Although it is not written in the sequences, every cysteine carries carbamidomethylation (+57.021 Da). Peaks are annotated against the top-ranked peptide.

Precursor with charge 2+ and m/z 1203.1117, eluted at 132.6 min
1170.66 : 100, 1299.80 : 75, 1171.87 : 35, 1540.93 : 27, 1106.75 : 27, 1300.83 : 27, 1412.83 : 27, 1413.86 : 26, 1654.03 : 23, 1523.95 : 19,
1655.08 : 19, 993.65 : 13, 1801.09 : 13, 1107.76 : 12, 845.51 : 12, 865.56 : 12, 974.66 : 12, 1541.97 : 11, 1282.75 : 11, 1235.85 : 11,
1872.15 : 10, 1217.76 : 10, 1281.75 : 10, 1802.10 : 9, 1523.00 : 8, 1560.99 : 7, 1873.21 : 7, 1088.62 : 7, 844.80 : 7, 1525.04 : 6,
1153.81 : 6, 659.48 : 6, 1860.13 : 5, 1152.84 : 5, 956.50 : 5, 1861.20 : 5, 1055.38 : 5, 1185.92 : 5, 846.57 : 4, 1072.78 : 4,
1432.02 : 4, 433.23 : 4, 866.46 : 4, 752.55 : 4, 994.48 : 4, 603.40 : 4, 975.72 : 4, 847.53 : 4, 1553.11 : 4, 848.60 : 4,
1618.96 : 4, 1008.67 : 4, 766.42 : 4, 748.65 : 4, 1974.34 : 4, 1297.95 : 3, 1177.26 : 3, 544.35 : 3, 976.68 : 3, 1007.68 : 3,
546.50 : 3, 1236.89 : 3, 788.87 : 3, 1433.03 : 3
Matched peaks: 546.50 = y4, 659.48 = y5, 752.55 = b7, 845.51 = y7, 846.57 = y7 isotope, 865.56 = b8, 866.46 = b8 isotope, 974.66 = y8, 993.65 = b9, 994.48 = b9 isotope, 1088.62 = b10-H2O, 1106.75 = b10, 1107.76 = b10 isotope, 1152.84 = y10-H2O, 1153.81 = y10-NH3, 1170.66 = y10, 1217.76 = b11-H2O, 1235.85 = b11, 1236.89 = b11 isotope, 1281.75 = y11-H2O, 1282.75 = y11-NH3, 1299.80 = y11, 1300.83 = y11 isotope, 1412.83 = y12, 1432.02 = b13, 1433.03 = b13 isotope, 1523.00 = y13-H2O, 1523.95 = y13-NH3, 1525.04 = y13-NH3 isotope, 1540.93 = y13, 1541.97 = y13 isotope, 1560.99 = b14, 1654.03 = y14, 1655.08 = y14 isotope, 1801.09 = y15, 1802.10 = y15 isotope, 1860.13 = b17, 1861.20 = b17 isotope, 1872.15 = y16, 1873.21 = y16 isotope
Possible peptides:
1. YVGDVAFLQIEPVEGELNYNK[Label:13C(6)15N(2)] (99%)
Modifications: a heavy SILAC label on K21
Monoisotopic mass: 2404.2042 Da
Precursor mass error: +1.9 ppm
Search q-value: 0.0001
Protein's organism: Staphylococcus aureus
Order not shown by the fragments: Y1-V5, P12-V13, G15-E16, N18-K21

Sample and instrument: Source organism: Staphylococcus aureus subsp. aureus str. Newman. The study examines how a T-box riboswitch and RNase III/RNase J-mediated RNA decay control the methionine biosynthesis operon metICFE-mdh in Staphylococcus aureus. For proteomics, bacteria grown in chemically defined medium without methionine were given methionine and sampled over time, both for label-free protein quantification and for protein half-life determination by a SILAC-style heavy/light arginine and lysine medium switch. The enzyme used for digestion was trypsin. Fragmentation used: CID. Fragment m/z values are accurate only to about 0.5.